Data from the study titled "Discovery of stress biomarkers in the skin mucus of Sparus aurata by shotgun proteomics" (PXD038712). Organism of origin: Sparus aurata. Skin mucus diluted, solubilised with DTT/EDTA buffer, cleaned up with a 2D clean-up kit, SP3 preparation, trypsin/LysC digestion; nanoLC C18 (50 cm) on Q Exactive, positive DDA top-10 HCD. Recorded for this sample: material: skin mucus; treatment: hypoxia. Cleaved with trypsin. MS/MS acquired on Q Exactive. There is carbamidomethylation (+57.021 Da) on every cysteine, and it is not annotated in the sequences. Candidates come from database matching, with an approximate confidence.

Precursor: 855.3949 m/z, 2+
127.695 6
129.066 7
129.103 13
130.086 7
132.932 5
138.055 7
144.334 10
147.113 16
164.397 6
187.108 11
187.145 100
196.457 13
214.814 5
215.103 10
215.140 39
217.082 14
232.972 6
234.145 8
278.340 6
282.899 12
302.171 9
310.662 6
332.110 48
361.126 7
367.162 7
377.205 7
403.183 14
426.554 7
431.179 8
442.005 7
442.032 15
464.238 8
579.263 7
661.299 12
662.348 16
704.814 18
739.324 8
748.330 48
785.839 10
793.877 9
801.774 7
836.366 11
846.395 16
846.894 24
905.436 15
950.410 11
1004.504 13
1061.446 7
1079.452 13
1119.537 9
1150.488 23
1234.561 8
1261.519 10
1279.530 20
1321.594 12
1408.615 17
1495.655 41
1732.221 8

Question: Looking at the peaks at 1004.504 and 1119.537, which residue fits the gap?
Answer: The gap amounts to 115.033; the matching residue is aspartate (D) at residue mass 115.027.

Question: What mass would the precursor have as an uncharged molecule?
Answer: 1708.775 Da, calculated as (m/z − 1.00728) × 2.

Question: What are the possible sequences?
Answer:
- TLSSSDDVQDRETEK (very strong)

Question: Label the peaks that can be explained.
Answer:
| m/z | ion |
|---|---|
| 129.103 | y1-H2O |
| 130.086 | y1-NH3 |
| 147.113 | y1 |
| 187.108 | internal DV-CO |
| 187.145 | a2 |
| 215.103 | internal DV |
| 215.140 | b2 |
| 302.171 | b3 |
| 377.205 | y3 |
| 661.299 | y11^2 |
| 662.348 | y5 |
| 704.814 | y12^2 |
| 739.324 | y13-H2O^2 |
| 748.330 | y13^2 |
| 846.395 | precursor-H2O^2 |
| 846.894 | precursor-H2O^2 13C |
| 905.436 | y7 |
| 1004.504 | y8 |
| 1119.537 | y9 |
| 1234.561 | y10 |
| 1321.594 | y11 |
| 1408.615 | y12 |
| 1495.655 | y13 |